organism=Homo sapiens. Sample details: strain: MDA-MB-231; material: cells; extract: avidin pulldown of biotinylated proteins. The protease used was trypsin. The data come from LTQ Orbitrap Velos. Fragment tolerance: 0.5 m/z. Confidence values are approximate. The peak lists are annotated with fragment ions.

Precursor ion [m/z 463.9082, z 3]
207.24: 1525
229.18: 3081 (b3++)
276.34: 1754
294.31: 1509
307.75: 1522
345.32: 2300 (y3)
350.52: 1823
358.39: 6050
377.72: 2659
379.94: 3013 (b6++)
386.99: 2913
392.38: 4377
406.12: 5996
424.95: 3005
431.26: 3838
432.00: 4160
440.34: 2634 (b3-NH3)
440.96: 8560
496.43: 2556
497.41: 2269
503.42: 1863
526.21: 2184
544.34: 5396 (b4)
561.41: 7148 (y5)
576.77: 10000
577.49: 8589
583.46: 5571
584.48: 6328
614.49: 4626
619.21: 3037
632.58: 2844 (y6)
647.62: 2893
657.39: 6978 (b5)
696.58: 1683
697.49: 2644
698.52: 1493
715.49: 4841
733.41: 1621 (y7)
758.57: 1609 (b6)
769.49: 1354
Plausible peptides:
1. (cam)-RNESLTATDGLR, 50%
2. RNE(cam)SLTATDGLR, 20%